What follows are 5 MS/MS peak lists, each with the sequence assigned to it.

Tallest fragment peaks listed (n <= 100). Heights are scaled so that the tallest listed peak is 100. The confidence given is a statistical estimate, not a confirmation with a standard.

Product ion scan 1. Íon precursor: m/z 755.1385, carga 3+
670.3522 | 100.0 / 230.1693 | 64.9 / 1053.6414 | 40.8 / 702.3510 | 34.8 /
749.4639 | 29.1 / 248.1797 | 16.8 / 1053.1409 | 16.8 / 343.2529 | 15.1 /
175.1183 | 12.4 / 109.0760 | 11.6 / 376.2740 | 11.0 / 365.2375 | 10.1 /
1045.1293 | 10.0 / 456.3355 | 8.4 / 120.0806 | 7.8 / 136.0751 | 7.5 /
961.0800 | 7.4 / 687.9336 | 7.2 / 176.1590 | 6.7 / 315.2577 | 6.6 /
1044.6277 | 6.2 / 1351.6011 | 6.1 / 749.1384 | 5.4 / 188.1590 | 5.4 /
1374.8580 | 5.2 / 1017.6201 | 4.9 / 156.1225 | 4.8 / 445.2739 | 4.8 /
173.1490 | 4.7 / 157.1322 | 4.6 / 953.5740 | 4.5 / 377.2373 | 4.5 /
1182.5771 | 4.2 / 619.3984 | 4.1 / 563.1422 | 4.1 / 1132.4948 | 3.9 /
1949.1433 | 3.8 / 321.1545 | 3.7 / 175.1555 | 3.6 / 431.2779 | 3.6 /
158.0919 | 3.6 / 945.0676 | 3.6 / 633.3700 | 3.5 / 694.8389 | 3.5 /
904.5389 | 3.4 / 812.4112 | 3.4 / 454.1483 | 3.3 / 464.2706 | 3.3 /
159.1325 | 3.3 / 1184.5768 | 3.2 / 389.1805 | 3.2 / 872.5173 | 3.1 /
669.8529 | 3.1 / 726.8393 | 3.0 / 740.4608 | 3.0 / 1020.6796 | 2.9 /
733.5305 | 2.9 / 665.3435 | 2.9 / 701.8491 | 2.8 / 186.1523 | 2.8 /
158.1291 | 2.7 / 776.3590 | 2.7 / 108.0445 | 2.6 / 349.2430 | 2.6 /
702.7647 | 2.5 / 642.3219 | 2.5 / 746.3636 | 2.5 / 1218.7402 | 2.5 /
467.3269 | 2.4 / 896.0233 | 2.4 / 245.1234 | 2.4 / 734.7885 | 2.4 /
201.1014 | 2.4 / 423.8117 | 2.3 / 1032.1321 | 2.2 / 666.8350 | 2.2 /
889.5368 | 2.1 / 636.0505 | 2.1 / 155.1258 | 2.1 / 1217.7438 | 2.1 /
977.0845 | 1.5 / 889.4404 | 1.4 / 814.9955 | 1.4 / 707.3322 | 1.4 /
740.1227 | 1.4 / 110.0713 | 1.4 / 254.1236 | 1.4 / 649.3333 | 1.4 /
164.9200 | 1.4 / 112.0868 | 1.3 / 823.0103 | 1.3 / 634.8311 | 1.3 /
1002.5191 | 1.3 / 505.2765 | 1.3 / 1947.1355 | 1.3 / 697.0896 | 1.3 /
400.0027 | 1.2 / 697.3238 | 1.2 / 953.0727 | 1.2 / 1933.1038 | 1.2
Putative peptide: [+229.1629]-LLYNRPGTVSSLK[+229.1629]K[+229.1629]
Confidence in the match: 99%
Also possible: -
Peak identities:
y1: 376.2740
y2: 733.5305
y3²⁺: 423.8117
y4²⁺: 467.3269
y5: 1020.6796
y9: 1374.8580
y9²⁺: 687.9336
y11²⁺: 823.0103
y12²⁺: 904.5389
y13²⁺: 961.0800
b1: 343.2529
b2: 456.3355
b3: 619.3984
b5: 889.5368
b5²⁺: 445.2739
y12-NH3²⁺: 896.0233
b5-NH3: 872.5173
a1: 315.2577
p-H2O³⁺: 749.1384
p-NH3³⁺: 749.4639
R-NH3 immonium: 112.0868
Y immonium: 136.0751
whole tag: 230.1693

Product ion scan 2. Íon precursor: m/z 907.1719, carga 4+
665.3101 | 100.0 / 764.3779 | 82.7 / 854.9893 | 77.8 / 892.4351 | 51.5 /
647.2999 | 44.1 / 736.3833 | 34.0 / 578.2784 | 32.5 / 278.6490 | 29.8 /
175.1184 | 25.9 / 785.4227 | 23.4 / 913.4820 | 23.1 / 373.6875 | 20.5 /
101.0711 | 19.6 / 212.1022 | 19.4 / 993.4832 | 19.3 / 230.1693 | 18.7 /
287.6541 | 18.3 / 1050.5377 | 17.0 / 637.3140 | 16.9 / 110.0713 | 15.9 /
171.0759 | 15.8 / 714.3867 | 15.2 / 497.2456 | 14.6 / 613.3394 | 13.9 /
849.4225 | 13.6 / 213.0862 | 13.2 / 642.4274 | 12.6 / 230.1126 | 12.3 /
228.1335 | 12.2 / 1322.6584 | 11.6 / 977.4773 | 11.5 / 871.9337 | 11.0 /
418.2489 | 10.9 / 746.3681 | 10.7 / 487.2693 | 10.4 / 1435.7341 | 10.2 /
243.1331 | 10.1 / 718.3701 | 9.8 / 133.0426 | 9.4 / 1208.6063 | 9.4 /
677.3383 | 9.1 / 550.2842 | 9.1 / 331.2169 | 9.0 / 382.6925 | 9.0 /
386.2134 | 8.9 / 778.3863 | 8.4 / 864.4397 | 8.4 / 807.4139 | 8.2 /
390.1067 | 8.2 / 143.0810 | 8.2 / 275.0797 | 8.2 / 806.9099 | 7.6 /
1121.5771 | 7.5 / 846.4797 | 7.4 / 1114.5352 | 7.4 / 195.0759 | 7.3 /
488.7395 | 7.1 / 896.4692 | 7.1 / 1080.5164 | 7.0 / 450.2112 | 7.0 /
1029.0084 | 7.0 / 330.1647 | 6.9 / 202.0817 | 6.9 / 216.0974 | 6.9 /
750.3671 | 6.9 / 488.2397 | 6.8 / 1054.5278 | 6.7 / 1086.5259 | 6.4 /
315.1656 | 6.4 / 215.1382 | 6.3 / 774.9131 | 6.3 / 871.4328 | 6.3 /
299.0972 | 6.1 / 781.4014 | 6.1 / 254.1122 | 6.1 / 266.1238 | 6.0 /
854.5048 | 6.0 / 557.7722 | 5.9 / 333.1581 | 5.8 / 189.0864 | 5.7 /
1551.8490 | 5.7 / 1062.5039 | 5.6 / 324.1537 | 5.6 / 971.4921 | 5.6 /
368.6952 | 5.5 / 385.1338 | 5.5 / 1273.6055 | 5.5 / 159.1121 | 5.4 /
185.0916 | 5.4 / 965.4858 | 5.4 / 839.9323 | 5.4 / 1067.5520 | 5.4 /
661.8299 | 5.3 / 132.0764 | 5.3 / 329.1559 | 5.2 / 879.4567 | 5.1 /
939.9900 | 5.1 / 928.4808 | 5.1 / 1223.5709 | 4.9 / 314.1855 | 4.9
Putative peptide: [+229.1629]-TSC[+57.0215]SVQTSTNC[+57.0215]DNSLEILNSAHQATGAVQM[+15.9949]R
Confidence in the match: 99%
Also possible: -
Peak identities:
y1: 175.1184
y3: 450.2112
y6: 677.3383
y7: 778.3863
y8: 849.4225
y9: 977.4773
y10: 1114.5352
y10²⁺: 557.7722
y14²⁺: 750.3671
y15²⁺: 806.9099
y16²⁺: 871.4328
y18²⁺: 971.4921
b1: 331.2169
b2: 418.2489
b3: 578.2784
b4: 665.3101
b5: 764.3779
b6: 892.4351
b7: 993.4832
b8: 1080.5164
y3-CH4SO: 386.2134
y6-CH4SO: 613.3394
y7-CH4SO: 714.3867
y8-CH4SO: 785.4227
y9-CH4SO: 913.4820
y10-CH4SO: 1050.5377
y11-CH4SO: 1121.5771
y12-CH4SO: 1208.6063
y13-CH4SO: 1322.6584
y14-CH4SO: 1435.7341
y14-CH4SO²⁺: 718.3701
y15-CH4SO²⁺: 774.9131
b4-H2O: 647.2999
b5-H2O: 746.3681
b8-H2O: 1062.5039
a3: 550.2842
a4: 637.3140
a5: 736.3833
a6: 864.4397
a7: 965.4858
ATG-H2O internal: 212.1022
GAV internal: 228.1335
ATG internal: 230.1126
SVQ internal: 315.1656
SLE internal: 330.1647
NC[+57.0215]D internal: 390.1067
Q immonium: 101.0711
H immonium: 110.0713
C(cam) immonium: 133.0426
whole tag: 230.1693
y15²⁺ iso1: 807.4139
y16²⁺ iso1: 871.9337

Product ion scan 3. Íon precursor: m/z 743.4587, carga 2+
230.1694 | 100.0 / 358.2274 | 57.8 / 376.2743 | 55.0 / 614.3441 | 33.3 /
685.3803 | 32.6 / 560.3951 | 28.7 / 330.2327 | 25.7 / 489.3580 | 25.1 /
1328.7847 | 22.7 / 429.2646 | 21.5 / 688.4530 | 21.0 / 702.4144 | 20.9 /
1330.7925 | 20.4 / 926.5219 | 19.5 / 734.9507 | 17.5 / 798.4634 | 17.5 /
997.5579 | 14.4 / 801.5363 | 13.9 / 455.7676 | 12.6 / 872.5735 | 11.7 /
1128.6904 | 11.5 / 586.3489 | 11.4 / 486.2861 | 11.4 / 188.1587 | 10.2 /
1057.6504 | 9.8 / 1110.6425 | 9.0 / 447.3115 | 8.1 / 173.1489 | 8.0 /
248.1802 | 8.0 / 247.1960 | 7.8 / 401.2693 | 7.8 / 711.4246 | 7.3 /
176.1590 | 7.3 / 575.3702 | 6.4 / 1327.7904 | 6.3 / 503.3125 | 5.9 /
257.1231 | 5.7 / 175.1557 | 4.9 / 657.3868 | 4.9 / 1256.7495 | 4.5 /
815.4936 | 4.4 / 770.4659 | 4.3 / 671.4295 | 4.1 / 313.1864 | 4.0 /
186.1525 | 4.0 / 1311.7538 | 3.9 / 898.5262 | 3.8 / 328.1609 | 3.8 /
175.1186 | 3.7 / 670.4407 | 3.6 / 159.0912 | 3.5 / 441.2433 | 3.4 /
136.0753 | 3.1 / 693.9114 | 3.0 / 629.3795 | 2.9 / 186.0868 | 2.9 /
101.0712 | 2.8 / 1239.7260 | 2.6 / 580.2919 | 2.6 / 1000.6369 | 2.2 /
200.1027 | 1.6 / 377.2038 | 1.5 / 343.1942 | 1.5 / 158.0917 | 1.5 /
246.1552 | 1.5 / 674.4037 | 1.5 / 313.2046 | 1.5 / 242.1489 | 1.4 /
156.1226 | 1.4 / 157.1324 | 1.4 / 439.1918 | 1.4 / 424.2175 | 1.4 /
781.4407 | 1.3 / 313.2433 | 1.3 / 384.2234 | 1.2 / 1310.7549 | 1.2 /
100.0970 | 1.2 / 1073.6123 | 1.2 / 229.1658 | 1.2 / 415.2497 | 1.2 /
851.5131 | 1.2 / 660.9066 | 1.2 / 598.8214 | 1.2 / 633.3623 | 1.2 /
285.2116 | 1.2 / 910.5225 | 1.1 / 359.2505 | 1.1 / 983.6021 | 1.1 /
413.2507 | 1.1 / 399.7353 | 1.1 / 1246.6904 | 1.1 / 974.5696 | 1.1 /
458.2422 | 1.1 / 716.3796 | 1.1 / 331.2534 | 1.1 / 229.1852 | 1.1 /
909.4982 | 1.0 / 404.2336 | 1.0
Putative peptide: [+229.1629]-QAGQALQALK[+229.1629]
Confidence in the match: 99%
Also possible: -
Peak identities:
y1: 376.2743
y2: 489.3580
y3: 560.3951
y4: 688.4530
y5: 801.5363
y5²⁺: 401.2693
y6: 872.5735
y7: 1000.6369
y8: 1057.6504
y9: 1128.6904
b1: 358.2274
b2: 429.2646
b3: 486.2861
b4: 614.3441
b5: 685.3803
b6: 798.4634
b7: 926.5219
b8: 997.5579
b9: 1110.6425
y1-NH3: 359.2505
y4-H2O: 670.4407
y4-NH3: 671.4295
y7-NH3: 983.6021
b6-NH3: 781.4407
b7-NH3: 909.4982
a1: 330.2327
a4: 586.3489
a5: 657.3868
a6: 770.4659
a7: 898.5262
p-NH3²⁺: 734.9507
GQ-CO internal: 158.0917
GQ internal: 186.0868
QA internal: 200.1027
LQ internal: 242.1489
AGQ internal: 257.1231
QAL internal: 313.1864
AGQA internal: 328.1609
ALQA internal: 384.2234
QALQ internal: 441.2433
Q immonium: 101.0712
whole tag: 230.1694

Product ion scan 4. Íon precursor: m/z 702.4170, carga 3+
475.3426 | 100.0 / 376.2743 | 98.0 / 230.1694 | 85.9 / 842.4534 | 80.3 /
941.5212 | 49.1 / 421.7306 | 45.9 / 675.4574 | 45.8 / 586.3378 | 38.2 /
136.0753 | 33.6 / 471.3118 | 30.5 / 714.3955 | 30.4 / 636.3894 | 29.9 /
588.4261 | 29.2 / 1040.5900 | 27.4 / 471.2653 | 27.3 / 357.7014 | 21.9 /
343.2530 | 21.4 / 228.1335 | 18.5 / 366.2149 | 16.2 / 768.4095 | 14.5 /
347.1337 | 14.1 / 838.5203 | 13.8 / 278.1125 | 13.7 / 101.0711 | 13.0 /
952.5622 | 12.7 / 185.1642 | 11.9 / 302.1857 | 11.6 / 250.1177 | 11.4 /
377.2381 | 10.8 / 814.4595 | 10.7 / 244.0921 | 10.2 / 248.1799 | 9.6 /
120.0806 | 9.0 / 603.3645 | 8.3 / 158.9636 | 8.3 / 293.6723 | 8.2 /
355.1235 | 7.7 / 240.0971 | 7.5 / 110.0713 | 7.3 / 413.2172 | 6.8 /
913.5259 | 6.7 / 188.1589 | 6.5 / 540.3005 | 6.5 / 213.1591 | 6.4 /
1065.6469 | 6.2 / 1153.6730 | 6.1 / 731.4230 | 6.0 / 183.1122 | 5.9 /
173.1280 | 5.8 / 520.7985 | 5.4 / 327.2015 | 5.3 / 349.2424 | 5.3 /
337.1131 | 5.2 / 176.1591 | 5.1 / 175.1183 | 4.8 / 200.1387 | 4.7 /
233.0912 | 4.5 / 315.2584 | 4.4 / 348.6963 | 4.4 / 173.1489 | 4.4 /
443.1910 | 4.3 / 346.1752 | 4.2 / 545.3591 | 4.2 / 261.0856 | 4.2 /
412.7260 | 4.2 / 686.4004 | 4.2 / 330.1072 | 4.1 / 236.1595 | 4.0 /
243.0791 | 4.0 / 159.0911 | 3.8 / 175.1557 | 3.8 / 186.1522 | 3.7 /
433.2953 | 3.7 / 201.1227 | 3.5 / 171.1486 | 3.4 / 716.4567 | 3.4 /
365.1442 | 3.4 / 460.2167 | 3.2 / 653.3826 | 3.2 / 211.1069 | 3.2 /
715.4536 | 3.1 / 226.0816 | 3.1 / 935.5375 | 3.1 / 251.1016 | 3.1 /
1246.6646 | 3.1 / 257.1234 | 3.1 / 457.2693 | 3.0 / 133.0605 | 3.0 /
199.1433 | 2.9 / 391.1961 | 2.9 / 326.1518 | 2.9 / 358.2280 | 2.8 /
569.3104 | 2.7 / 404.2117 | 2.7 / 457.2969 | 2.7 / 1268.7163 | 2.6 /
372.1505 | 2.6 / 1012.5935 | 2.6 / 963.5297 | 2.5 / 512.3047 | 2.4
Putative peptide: [+229.1629]-LQDQQVVINYSIVK[+229.1629]
Confidence in the match: 99%
Also possible: -
Peak identities:
y1: 376.2743
y2: 475.3426
y3: 588.4261
y4: 675.4574
y5: 838.5203
y6: 952.5622
y7: 1065.6469
b1: 343.2530
b2: 471.3118
b3: 586.3378
b4: 714.3955
b5: 842.4534
b6: 941.5212
b7: 1040.5900
b8: 1153.6730
y6-NH3: 935.5375
b3-NH3: 569.3104
a1: 315.2584
a4: 686.4004
a5: 814.4595
a6: 913.5259
a7: 1012.5935
VV-CO internal: 171.1486
SI-CO internal: 173.1280
SI-H2O internal: 183.1122
VI-CO internal: 185.1642
VV internal: 199.1433
QV-CO internal: 200.1387
SI internal: 201.1227
VI internal: 213.1591
QV internal: 228.1335
YS-H2O internal: 233.0912
QD internal: 244.0921
NY-CO internal: 250.1177
YS internal: 251.1016
QQ internal: 257.1234
NY internal: 278.1125
QVV internal: 327.2015
NYS-H2O internal: 347.1337
NYS internal: 365.1442
QDQ internal: 372.1505
INY internal: 391.1961
Q immonium: 101.0711
Y immonium: 136.0753
whole tag: 230.1694

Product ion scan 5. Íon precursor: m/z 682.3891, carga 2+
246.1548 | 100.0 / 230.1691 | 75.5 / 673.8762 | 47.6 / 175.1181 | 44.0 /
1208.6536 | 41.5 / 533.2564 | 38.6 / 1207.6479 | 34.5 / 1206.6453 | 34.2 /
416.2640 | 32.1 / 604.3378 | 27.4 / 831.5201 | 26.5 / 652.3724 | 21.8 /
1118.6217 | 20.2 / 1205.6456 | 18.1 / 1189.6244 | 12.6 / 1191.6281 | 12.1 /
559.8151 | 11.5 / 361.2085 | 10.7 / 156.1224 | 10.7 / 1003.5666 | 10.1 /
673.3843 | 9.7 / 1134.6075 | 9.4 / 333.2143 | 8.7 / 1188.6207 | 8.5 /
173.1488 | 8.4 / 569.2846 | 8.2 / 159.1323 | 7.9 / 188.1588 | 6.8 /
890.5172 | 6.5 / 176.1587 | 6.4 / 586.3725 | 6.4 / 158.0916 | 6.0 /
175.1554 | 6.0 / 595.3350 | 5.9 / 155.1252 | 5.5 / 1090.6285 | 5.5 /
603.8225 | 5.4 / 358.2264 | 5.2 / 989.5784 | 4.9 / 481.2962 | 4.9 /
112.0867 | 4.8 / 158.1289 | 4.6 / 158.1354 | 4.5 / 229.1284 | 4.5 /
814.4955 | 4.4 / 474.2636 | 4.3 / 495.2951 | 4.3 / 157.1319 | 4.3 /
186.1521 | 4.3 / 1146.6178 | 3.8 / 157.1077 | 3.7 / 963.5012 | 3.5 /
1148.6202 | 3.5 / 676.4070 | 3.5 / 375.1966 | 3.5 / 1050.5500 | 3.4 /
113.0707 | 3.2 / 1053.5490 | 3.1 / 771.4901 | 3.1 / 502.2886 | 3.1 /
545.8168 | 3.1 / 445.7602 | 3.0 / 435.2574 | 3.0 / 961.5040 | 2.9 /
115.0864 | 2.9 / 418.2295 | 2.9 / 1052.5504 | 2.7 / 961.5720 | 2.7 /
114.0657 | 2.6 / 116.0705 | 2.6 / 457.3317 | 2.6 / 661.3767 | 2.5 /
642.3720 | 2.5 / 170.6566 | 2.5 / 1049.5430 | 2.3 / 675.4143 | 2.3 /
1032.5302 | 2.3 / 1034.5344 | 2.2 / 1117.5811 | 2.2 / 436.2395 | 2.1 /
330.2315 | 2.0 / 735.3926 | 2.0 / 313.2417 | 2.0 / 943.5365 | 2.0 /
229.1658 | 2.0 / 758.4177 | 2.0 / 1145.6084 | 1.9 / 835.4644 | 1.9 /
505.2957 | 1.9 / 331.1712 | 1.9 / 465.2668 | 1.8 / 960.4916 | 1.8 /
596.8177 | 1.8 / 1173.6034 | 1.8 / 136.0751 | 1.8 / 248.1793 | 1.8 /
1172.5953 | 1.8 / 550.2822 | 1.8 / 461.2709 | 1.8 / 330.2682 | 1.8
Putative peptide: [+229.1629]-MGDK[+229.1629]VEAR
Confidence in the match: 99%
Also possible: -
Peak identities:
y1: 175.1181
y2: 246.1548
y3: 375.1966
y4: 474.2636
y5: 831.5201
y5²⁺: 416.2640
y7: 1003.5666
y7²⁺: 502.2886
b1: 361.2085
b2: 418.2295
b3: 533.2564
b4: 890.5172
b4²⁺: 445.7602
b5: 989.5784
b5²⁺: 495.2951
b6: 1118.6217
b6²⁺: 559.8151
b7²⁺: 595.3350
y1-H2O: 157.1077
y1-NH3: 158.0916
y2-NH3: 229.1284
y5-NH3: 814.4955
y6-NH3²⁺: 465.2668
a1: 333.2143
a6: 1090.6285
p-H2O²⁺: 673.3843
p-NH3²⁺: 673.8762
K[+229.1629]V internal: 457.3317
K[+229.1629]VE internal: 586.3725
R-NH3 immonium: 112.0867
whole tag: 230.1691

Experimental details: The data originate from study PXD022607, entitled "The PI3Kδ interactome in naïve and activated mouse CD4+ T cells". This sample is of Mus musculus origin. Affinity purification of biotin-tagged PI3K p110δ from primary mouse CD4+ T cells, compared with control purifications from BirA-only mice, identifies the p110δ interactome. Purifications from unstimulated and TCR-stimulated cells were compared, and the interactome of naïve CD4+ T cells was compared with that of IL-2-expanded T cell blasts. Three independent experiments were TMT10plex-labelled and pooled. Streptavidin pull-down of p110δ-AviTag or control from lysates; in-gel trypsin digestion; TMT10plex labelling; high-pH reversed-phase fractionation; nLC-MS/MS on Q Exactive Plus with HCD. Protein digestion was performed with trypsin. The spectra come from Q Exactive Plus, and fragmentation was by HCD.